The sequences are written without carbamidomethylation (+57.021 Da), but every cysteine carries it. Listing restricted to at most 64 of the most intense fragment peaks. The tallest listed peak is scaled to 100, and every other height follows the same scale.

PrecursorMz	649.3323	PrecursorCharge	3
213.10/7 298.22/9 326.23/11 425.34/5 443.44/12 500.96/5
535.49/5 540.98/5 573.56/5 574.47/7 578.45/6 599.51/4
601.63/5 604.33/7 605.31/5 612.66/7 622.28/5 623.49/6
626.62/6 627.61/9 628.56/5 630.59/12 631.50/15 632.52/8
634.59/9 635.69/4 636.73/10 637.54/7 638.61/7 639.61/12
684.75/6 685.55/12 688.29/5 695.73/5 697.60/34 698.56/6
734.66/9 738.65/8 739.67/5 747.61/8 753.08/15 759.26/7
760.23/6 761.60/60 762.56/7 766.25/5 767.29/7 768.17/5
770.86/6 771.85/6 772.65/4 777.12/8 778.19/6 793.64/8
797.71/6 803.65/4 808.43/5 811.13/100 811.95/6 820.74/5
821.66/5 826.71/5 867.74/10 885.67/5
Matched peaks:
443.44: y8(2+)
574.47: y10(2+) +FD
697.60: y12(2+) +VF
761.60: y13(2+) +Q
811.13: y14(2+) +V
867.74: y15(2+) +I
213.10: b2 +[Delta:H(2)C(2)]-EG
326.23: b3 +I
425.34: b4 +V
298.22: a3
Likeliest peptide: [Delta:H(2)C(2)]-EGIVQVFFDPDRADALK
Assignment confidence: 75%
Alternatives: nothing close
Measured neutral mass: 1944.975 Da

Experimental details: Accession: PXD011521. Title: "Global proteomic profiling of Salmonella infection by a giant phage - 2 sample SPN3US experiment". Peptides were generated by digestion with trypsin. MS used: LTQ Orbitrap Velos. Fragment tolerance: 0.5 m/z.